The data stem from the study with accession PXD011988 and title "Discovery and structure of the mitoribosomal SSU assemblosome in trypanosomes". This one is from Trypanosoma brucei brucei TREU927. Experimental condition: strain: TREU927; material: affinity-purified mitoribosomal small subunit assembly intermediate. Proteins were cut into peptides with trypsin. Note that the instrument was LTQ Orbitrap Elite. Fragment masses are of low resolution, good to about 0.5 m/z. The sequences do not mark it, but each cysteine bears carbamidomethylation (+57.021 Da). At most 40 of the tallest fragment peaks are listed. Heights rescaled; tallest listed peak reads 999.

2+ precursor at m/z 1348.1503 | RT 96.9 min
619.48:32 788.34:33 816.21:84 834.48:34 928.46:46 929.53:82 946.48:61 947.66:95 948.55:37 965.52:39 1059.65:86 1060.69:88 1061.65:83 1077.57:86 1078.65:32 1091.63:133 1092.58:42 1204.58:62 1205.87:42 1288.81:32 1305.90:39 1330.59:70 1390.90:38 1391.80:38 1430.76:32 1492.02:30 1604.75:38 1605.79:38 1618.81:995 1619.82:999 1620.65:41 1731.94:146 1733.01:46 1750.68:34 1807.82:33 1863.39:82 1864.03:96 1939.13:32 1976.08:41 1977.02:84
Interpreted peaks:
619.48  y7
946.48  b8-H2O
947.66  b8-NH3
948.55  b8-NH3 iso1
1059.65  b9-H2O
1060.69  b9-NH3
1077.57  b9
1078.65  b9 iso1
1091.63  y12
1092.58  y12 iso1
1204.58  y13
1288.81  b11-NH3
1390.90  y14
1391.80  y14 iso1
1604.75  b13
1605.79  b13 iso1
1618.81  y16
1619.82  y16 iso1
1731.94  y17
1733.01  y17 iso1
1976.08  y19
Peptide call: LMMNTELMLPMWIASNAEGAMAAAK [90%]
Theoretical neutral mass: 2694.2712 Da
Error: +5.5 ppm
Explained intensity: 76%
From protein: Uncharacterized protein (Tb05.26K5.450, Q57ZV7)
Protein positions: 125-149
Protein's organism: Trypanosoma brucei